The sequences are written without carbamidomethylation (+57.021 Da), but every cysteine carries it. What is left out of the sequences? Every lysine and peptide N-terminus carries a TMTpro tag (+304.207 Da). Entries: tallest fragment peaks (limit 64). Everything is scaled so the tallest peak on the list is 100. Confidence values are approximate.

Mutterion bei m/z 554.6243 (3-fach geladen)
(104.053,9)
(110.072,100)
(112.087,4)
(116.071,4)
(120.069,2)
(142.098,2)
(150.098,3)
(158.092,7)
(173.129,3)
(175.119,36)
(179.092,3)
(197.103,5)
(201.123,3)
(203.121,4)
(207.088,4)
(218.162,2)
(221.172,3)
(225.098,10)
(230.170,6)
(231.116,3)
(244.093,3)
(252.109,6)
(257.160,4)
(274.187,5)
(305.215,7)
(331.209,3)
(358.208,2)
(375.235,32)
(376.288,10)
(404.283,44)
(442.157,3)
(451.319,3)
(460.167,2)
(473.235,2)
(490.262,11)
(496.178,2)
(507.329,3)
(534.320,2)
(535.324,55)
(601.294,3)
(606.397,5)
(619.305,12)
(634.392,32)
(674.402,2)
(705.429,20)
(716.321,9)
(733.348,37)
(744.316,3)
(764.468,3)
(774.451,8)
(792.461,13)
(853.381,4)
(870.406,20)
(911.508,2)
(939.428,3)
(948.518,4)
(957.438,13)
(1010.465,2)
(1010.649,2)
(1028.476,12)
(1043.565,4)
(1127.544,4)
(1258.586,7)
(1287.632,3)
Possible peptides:
1) VMVASHNEDTVR, confident
Modifications: only the fixed ones | Chemical formula: C63[13C]7H117N19[15N]2O23S | Explained intensity: 93% | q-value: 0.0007 | Protein: Proline dehydrogenase 1, mitochondrial (PRODH, O43272) | Residues: 493-504 | Organism: Homo sapiens | Measured neutral mass: 1660.851 Da | Stretches of unproven order: none
Peak labels: {"104.05": "Imm-M", "110.07": "Imm-H", "112.09": "Imm-R-NH3", "158.09": "y1-NH3", "173.13": "int(TV-CO)", "175.12": "y1", "197.10": "int(SH-CO)", "201.12": "int(TV)", "203.12": "int(MV-CO)", "207.09": "int(SH-H2O)", "225.10": "int(SH)", "231.12": "int(MV)", "244.09": "int(NE)", "252.11": "int(HN)", "257.16": "y2-NH3", "274.19": "y2", "305.22": "intact tag", "358.21": "y3-NH3", "375.24": "y3", "376.29": "a1", "404.28": "b1", "460.17": "int(NEDT)", "473.24": "y4-NH3", "490.26": "y4", "496.18": "int(HNED)", "507.33": "a2", "535.32": "b2", "601.29": "y5-H2O", "606.40": "a3", "619.31": "y5", "634.39": "b3", "705.43": "b4", "716.32": "y6-NH3", "733.35": "y6", "764.47": "a5", "774.45": "b5-H2O", "792.46": "b5", "853.38": "y7-NH3", "870.41": "y7", "911.51": "b6-H2O", "939.43": "y8-H2O", "957.44": "y8", "1010.47": "y9-H2O", "1028.48": "y9", "1043.57": "b7", "1127.54": "y10", "1258.59": "y11", "1287.63": "b9"}

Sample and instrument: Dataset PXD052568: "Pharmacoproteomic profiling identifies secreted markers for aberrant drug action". Source species: Homo sapiens. The sample: strain: HepaRG. Digestion of the proteins employed trypsin.